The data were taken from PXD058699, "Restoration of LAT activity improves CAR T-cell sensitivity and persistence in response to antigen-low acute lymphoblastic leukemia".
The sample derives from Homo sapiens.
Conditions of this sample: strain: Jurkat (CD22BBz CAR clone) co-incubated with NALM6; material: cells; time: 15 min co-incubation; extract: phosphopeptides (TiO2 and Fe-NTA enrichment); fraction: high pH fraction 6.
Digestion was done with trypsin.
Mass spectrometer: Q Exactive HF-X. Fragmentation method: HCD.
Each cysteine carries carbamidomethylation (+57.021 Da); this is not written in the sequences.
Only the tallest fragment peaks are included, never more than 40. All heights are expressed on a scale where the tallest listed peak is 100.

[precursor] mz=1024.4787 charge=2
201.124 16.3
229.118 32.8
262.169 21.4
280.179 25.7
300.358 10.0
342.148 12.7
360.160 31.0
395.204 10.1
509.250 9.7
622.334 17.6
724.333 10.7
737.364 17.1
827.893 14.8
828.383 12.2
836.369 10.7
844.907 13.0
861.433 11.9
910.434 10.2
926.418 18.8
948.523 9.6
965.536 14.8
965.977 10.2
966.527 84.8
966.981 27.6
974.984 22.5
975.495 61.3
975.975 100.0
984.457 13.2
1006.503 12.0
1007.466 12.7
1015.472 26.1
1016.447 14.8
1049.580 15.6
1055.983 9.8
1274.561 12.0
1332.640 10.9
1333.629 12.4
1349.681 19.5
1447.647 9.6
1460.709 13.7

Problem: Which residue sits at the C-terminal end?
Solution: K (lysine).

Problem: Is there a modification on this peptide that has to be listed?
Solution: Yes, specifically phosphorylation on T9, a SILAC label on K11 and a SILAC label on K17.

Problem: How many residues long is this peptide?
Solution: 17 residues long.

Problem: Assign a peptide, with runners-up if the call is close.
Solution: EVMLQNGET(ph)PK(+4)DLNDEK(+4)
Estimated probability: 99%

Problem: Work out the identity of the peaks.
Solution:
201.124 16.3 a2
229.118 32.8 b2
262.169 21.4 y2-H2O
280.179 25.7 y2
300.358 10.0 none
342.148 12.7 b3-H2O
360.160 31.0 b3
395.204 10.1 y3
509.250 9.7 y4
622.334 17.6 y5
724.333 10.7 y12(2+)
737.364 17.1 y6
827.893 14.8 none
828.383 12.2 none
836.369 10.7 none
844.907 13.0 y14(2+)
861.433 11.9 y15-H3PO4(2+)
910.434 10.2 y15(2+)
926.418 18.8 none
948.523 9.6 y8-H2O
965.536 14.8 none
965.977 10.2 none
966.527 84.8 y8
966.981 27.6 none
974.984 22.5 none
975.495 61.3 prec-H3PO4(2+)
975.975 100.0 none
984.457 13.2 b9-H3PO4
1006.503 12.0 none
1007.466 12.7 none
1015.472 26.1 prec-H2O(2+)
1016.447 14.8 none
1049.580 15.6 y9-H3PO4
1055.983 9.8 none
1274.561 12.0 none
1332.640 10.9 none
1333.629 12.4 y11
1349.681 19.5 y12-H3PO4
1447.647 9.6 y12
1460.709 13.7 none

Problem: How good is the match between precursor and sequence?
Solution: The deviation from the calculated m/z of 1024.4783 is +0.4 ppm.

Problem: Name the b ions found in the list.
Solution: b2 and b3.

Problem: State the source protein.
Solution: Chromodomain-helicase-DNA-binding protein 4 (CHD4, Q14839), residues 1671 to 1687.